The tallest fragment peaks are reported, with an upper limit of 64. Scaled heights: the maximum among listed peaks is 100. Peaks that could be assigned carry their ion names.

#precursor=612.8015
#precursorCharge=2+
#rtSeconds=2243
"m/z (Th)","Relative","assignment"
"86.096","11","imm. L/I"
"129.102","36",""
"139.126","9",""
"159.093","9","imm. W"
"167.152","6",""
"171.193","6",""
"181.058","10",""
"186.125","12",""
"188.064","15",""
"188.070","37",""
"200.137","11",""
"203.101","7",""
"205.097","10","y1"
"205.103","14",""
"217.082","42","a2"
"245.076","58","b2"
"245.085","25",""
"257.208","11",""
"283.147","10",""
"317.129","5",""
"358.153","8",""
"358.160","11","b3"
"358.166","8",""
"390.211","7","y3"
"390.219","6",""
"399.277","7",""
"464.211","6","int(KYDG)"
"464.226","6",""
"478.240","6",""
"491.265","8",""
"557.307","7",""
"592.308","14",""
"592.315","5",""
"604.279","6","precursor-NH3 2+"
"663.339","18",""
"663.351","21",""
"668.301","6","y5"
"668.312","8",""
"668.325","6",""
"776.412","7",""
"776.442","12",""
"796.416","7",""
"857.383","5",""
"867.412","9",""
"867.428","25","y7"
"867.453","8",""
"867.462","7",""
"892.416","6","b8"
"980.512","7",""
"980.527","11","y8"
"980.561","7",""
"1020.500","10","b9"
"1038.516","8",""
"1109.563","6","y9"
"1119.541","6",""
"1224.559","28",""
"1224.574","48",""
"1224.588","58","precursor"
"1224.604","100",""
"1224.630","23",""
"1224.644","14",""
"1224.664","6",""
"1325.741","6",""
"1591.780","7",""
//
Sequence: DEIAKYDGKW
Match confidence: 0.99
Alternative assignments: none found
Modifications: none | Calculated monoisotopic mass: 1223.5823 Da | Error: +5.1 ppm | Matched intensity: 30% | Bonds covered: 7 of 9 | Species: Homo sapiens | Residues the ladder does not order: A4-K5, Y6-D7

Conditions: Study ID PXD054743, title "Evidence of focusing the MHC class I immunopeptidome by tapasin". The origin of the sample is Homo sapiens. Recorded for this sample: strain: LCL 721.220; material: B-lymphoblast cell line; genotype: HLA-B*44:02 with tapasin; extract: MHC class I immunoaffinity purified peptides, acid eluted; fraction: 5. The peptides were analyzed without enzymatic digestion. Data acquired on TripleTOF 5600.